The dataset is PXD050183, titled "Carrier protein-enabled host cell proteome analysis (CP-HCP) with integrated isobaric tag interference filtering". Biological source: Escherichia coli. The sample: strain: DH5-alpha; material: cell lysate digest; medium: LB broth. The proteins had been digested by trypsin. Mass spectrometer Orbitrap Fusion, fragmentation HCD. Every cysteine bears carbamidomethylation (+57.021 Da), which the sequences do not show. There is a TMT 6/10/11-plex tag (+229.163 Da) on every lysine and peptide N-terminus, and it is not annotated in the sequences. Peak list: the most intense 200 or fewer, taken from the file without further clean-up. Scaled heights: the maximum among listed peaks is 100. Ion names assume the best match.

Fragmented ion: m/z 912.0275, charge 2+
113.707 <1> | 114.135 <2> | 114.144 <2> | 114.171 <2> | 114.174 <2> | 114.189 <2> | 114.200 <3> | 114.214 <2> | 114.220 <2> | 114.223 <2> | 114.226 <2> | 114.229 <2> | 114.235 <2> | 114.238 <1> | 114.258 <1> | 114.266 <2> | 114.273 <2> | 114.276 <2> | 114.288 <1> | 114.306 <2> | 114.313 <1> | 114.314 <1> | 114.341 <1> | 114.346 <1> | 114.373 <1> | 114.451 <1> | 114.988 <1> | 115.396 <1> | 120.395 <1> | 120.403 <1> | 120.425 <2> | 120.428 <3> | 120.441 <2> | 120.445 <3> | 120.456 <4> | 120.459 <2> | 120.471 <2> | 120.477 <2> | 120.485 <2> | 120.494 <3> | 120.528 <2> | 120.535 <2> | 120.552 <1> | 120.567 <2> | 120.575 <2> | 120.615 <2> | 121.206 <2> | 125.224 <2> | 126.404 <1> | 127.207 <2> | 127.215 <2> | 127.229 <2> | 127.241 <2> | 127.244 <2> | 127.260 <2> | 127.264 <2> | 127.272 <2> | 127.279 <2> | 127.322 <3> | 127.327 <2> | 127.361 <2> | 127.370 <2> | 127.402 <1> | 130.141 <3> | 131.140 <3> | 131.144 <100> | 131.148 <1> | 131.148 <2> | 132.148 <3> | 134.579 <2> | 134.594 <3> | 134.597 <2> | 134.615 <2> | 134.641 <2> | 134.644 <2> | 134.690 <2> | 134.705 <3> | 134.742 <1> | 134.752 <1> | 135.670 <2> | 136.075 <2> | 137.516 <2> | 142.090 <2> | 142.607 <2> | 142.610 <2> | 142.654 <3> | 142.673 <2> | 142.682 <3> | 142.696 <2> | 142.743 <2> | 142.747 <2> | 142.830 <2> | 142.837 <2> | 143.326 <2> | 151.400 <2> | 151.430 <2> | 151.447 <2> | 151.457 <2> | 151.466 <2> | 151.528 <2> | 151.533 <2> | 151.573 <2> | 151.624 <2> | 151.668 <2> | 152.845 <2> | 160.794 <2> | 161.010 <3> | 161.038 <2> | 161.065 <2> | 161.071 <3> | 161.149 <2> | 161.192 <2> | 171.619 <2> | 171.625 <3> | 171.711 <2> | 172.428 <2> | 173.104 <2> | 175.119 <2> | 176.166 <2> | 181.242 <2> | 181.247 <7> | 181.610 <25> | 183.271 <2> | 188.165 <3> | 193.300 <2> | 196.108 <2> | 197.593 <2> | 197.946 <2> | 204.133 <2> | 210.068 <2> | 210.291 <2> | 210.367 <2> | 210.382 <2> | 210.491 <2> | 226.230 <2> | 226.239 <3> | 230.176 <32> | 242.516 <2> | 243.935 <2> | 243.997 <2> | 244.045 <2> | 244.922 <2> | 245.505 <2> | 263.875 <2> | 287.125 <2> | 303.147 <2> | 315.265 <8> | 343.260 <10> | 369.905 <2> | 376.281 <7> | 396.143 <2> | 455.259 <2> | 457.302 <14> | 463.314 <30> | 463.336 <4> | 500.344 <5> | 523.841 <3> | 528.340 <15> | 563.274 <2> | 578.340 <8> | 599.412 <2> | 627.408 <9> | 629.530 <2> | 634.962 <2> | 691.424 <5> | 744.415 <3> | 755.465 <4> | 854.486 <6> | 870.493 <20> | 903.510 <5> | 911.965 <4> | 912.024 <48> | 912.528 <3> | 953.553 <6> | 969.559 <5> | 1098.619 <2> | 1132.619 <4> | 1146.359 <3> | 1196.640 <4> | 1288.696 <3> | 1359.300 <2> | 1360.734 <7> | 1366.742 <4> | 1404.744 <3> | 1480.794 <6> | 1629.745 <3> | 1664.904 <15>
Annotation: 376.281 is y1 +K | 463.314 is y2 +S | 578.340 is y3 +D | 691.424 is y4 +L | 854.486 is y5 +Y | 953.553 is y6 +V | 1196.640 is y8 +QD | 1366.742 is y10 +AV | 1480.794 is y11 +N | 343.260 is b1 +I | 457.302 is b2 +N | 528.340 is b3 +A | 627.408 is b4 +V | 755.465 is b5 +Q | 870.493 is b6 +D | 969.559 is b7 +V | 1132.619 is b8 +Y | 1360.734 is b10 +LD | 315.265 is a1 | 500.344 is a3 | 599.412 is a4 | 903.510 is p-NH3^2+ | 912.024 is p^2+ | 136.075 is Imm-Y | 130.141 is reporter ion | 131.140 is reporter ion | 131.144 is reporter ion | 131.148 is reporter ion | 131.148 is reporter ion | 132.148 is reporter ion 13C | 912.528 is p^2+ 13C
Leading candidate: INAVQDVYLDSK, 99%
PTMs: only the fixed ones; Calculated mass: 1822.0242 Da; Mass error: +8.9 ppm; Intensity explained: 48%; Backbone bonds with an ion: 11 of 11; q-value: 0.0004; From protein: Fructose-bisphosphate aldolase class 1 (fbaB, P0A991); Neutral mass: 1822.040 Da; Cleavage: one end was not made by the enzyme; Stretches of unproven order: none